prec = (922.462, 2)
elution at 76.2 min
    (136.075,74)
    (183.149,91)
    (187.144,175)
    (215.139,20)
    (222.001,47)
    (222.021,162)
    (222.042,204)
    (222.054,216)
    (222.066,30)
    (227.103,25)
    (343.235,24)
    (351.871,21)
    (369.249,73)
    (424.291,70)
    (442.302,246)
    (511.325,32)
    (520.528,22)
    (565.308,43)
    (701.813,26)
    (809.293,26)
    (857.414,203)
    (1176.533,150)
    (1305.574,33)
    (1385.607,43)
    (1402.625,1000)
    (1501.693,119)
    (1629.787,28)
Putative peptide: TIKVPEGFDYELYNR
Est. probability: 0.99
Modified residues: none | Calculated monoisotopic mass: 1842.9152 Da | Bonds covered: 7 of 14 | Order not shown by the fragments: T1-I2, G7-D9, Y10-E11, L12-R15
Annotated peaks:
    (136.075,74) immonium Y
    (183.149,91) n/a
    (187.144,175) a2
    (215.139,20) b2
    (222.001,47) n/a
    (222.021,162) n/a
    (222.042,204) n/a
    (222.054,216) n/a
    (222.066,30) n/a
    (227.103,25) int. PE
    (343.235,24) b3
    (351.871,21) n/a
    (369.249,73) n/a
    (424.291,70) b4-H2O
    (442.302,246) b4
    (511.325,32) n/a
    (520.528,22) n/a
    (565.308,43) y4
    (701.813,26) y11²⁺
    (809.293,26) n/a
    (857.414,203) y6
    (1176.533,150) y9
    (1305.574,33) y10
    (1385.607,43) y11-NH3
    (1402.625,1000) y11
    (1501.693,119) y12
    (1629.787,28) y13

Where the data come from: Sampled organism(s): Cajanus cajan. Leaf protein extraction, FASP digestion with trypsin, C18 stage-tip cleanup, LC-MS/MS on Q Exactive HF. Cleaved with trypsin. Spectra from Q Exactive HF.